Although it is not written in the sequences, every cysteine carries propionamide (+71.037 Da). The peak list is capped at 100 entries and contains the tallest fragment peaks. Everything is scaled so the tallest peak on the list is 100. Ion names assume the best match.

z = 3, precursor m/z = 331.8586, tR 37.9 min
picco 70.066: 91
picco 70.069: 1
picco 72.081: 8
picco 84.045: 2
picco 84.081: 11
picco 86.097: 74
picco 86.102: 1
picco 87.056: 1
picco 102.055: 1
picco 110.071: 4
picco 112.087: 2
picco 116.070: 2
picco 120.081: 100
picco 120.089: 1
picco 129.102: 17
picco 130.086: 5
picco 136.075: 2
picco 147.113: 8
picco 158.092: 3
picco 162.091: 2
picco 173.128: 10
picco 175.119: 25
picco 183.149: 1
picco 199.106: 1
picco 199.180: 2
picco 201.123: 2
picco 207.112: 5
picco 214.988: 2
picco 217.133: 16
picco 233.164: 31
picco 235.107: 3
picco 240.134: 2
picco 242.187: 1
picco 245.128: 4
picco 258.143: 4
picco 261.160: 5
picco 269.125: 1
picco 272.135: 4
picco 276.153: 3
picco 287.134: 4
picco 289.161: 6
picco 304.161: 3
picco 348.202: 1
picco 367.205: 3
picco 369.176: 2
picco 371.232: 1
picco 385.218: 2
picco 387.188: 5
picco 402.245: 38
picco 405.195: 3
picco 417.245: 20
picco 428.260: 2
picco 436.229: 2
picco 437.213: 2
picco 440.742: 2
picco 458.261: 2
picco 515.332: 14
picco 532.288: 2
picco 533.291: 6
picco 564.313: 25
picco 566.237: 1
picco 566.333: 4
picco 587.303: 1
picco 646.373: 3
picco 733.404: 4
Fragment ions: 147.113 = y1, 276.153 = y2, 405.195 = y3, 533.291 = y4, 646.373 = y5, 733.404 = y6, 367.205 = y6^2, 440.742 = y7^2, 261.160 = b2, 129.102 = y1-18, 130.086 = y1-17, 258.143 = y2-18, 387.188 = y3-18, 233.164 = a2, 173.128 = internal SL-28, 201.123 = internal SL, 207.112 = internal FS-28, 235.107 = internal FS, 458.261 = internal SLKE, 84.045 = imm(E-18), 84.081 = imm(K-17), 86.097 = imm(L/I), 102.055 = imm(E), 120.081 = imm(F)
Proposed peptide: LFSLKEEK [0.99]
Molecular formula: C46H76N10O14; Calculated monoisotopic mass: 992.5542 Da; Error: -0.3 ppm; Protein match: UBC core domain-containing protein (PANT1444_LOCUS20587, A0A7S0I4T2); Neutral mass: 992.554 Da; Stretches of unproven order: none

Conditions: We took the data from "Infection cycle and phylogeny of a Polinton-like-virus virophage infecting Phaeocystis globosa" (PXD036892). Conditions of this sample: method: Q Exactive HF. The proteins had been digested by trypsin. Fragmentation used: HCD.